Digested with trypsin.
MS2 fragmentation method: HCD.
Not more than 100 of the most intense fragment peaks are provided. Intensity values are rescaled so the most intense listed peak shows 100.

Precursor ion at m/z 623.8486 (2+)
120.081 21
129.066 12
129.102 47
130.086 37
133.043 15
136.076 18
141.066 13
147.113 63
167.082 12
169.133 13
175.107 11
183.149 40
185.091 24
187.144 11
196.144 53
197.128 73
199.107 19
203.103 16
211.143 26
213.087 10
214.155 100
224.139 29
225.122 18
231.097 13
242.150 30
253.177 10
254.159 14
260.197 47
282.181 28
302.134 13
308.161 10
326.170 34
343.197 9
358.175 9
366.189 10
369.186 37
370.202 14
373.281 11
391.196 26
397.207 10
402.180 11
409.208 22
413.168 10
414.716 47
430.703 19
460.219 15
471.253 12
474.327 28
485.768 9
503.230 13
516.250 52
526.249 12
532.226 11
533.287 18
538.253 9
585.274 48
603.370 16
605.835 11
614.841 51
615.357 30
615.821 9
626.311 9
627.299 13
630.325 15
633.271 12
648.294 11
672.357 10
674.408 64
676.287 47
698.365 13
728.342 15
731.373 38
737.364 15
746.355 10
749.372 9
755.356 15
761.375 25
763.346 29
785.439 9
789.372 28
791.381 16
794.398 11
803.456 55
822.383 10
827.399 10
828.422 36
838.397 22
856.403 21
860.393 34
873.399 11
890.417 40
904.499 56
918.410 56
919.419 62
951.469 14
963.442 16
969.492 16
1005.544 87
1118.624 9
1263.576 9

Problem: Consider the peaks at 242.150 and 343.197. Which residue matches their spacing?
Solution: The observed gap, 101.047, agrees with the residue mass of threonine (T), 101.048.

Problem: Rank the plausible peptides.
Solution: QLTTEAETILK - 0.99

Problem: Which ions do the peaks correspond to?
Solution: 214.155 -> a2, 1005.544 -> y9, 674.408 -> y6, 147.113 -> y1, 904.499 -> y8, 803.456 -> y7, 614.841 -> p-H2O^2, 260.197 -> y2, 129.102 -> y1-H2O, 130.086 -> y1-NH3, 326.170 -> b3-NH3, 242.150 -> b2, 224.139 -> b2-H2O, 474.327 -> y4, 856.403 -> b8-H2O, 225.122 -> b2-NH3, 603.370 -> y5, 969.492 -> b9-H2O, 755.356 -> b7-H2O, 302.134 -> internal TEA, 627.299 -> b6-NH3, 373.281 -> y3, 1118.624 -> y10, 343.197 -> b3, 785.439 -> y7-H2O, 626.311 -> b6-H2O

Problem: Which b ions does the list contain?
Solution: b2 and b3.